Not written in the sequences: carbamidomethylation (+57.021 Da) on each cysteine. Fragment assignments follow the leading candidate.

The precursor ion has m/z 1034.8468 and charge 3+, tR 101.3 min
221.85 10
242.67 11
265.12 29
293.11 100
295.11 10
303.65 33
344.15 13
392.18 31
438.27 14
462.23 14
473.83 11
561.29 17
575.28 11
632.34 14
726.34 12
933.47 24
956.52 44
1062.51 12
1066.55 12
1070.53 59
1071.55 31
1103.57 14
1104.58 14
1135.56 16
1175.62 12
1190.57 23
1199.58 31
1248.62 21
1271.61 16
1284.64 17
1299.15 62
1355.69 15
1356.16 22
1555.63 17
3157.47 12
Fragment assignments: 265.12 = a2+, 293.11 = b2+, 392.18 = b3+, 462.23 = y4+, 561.29 = y5+, 632.34 = y6+, 956.52 = y9+, 1070.53 = y19++, 1103.57 = y10+, 1190.57 = y21-NH3++, 1248.62 = y22++, 1299.15 = y23++, 1355.69 = y24++, 1356.16 = b24++
Shortlist:
1. YEVLTVQEPPRIEDAEEFPNLAVASER as its M+1 isotope (confidence 0.90)
Modifications: none
Elemental formula: C137H213N35O47
Bonds covered: 11 of 26
Organism: Homo sapiens

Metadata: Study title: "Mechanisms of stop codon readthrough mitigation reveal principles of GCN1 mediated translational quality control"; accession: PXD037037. Organisms in this study: Caenorhabditis elegans and Homo sapiens. The proteins were cleaved with trypsin. Run on Q Exactive HF, fragmented with HCD.